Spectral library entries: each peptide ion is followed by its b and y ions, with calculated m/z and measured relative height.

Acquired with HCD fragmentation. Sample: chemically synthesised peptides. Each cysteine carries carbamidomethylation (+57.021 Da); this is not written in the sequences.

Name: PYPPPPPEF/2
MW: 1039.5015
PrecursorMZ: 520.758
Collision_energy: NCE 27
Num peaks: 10
166.086 100 y1
261.123 11 b2
392.182 32 y3
455.229 31 b4
489.234 21 y4
552.282 56 b5
586.287 20 y5
649.334 28 b6
780.393 15 y7
875.430 17 b8

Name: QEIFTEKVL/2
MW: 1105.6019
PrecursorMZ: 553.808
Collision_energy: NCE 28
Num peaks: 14
132.102 100 y1
231.170 37 y2
258.108 68 b2
359.265 26 y3
368.716 15 y6++
371.193 32 b3
488.308 35 y4
518.261 5 b4
589.356 61 y5
736.424 82 y6
748.351 13 b6
849.508 44 y7
876.446 7 b7
978.551 9 y8

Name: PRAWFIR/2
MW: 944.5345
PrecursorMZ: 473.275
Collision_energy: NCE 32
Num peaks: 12
175.119 100 y1
254.161 28 b2
288.203 6 y2
325.198 4 b3
329.677 4 b5++
424.748 24 y6++
435.271 12 y3
511.278 14 b4
621.351 22 y4
658.346 71 b5
692.388 87 y5
771.430 37 b6

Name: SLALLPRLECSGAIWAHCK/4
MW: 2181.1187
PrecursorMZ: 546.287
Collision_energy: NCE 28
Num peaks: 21
147.113 6 y1
201.123 40 b2
272.160 11 b3
307.143 7 y2
351.163 8 y5++
385.245 4 b4
407.705 9 y6++
443.224 5 y7++
444.202 7 y3
471.734 4 y8++
515.240 16 y4
562.273 33 y14+++
595.266 4 y10++
599.968 35 y15+++
637.662 33 y16+++
661.341 100 y17+++
701.319 30 y5
814.403 9 y6
842.906 66 y14++
899.448 23 y15++
942.461 4 y8

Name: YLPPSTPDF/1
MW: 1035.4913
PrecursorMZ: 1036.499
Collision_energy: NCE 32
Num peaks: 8
277.155 3 b2
281.113 2 y2
378.166 14 y3
471.260 1 b4
479.214 6 y4
659.340 4 b6
663.298 8 y6
760.351 100 y7

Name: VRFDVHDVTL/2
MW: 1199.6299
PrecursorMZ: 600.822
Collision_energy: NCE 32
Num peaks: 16
132.102 1 y1
233.150 6 y2
256.177 1 b2
332.218 1 y3
377.703 10 b6++
435.217 100 b7++
484.751 17 b8++
518.272 12 b4
535.275 8 b9++
584.304 1 y5
617.341 10 b5
683.372 1 y6
754.399 5 b6
869.426 11 b7
968.495 3 b8
1069.542 1 b9

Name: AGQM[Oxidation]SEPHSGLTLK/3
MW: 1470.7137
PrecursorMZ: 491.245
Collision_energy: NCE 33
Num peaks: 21
129.066 35 b2
147.113 38 y1
257.124 16 b3
260.197 13 y2
361.245 8 y3
378.224 20 y7++
404.160 5 b4
426.751 100 y8++
474.329 2 y4
531.350 10 y5
534.788 27 y10++
556.245 2 b11++
608.306 48 y11++
618.382 40 y6
672.335 4 y12++
700.846 14 y13++
755.441 12 y7
852.494 50 y8
981.536 3 y9
1068.568 6 y10
1215.604 2 y11

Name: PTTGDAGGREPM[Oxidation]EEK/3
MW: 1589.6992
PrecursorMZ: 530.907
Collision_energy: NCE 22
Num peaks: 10
199.108 23 b2
276.155 9 y2
472.204 20 b5
520.244 3 b11++
560.259 47 y10++
646.283 20 y12++
658.283 14 b13++
696.807 100 y13++
722.804 7 b14++
747.330 65 y14++

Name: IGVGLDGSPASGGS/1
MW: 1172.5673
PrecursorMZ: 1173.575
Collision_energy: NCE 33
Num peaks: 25
106.050 1 y1
163.071 4 y2
171.113 5 b2
220.093 2 y3
270.181 3 b3
307.125 16 y4
327.203 12 b4
378.162 5 y5
440.287 2 b5
475.215 100 y6
555.314 3 b6
562.247 6 y7
612.335 1 b7
619.268 2 y8
699.367 2 b8
734.295 1 y9
796.420 1 b9
847.379 1 y10
867.457 1 b10
904.401 1 y11
954.489 1 b11
1003.469 1 y12
1011.511 1 b12
1060.491 1 y13
1068.532 1 b13

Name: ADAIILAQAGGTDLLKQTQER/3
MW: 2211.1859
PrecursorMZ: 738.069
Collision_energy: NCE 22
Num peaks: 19
175.119 3 y1
187.071 3 b2
258.108 19 b3
371.193 36 b4
484.277 30 b5
597.361 15 b6
644.846 4 y11++
661.326 3 y5
668.398 9 b7
673.357 34 y12++
708.876 23 y13++
772.905 40 y14++
796.456 3 b8
808.424 90 y15++
864.966 100 y16++
867.493 6 b9
921.508 90 y17++
978.050 6 y18++
1013.568 3 y19++

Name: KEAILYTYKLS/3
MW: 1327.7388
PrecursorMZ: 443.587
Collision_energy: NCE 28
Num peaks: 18
106.050 18 y1
219.134 3 y2
255.650 2 y4++
258.145 15 b2
278.179 2 b5++
306.174 17 y5++
329.182 8 b3
347.229 24 y3
387.705 8 y6++
410.234 3 b7++
442.266 78 b4
510.292 32 y4
555.350 100 b5
611.340 56 y5
612.355 16 b10++
718.413 19 b6
774.403 21 y6
982.524 2 b8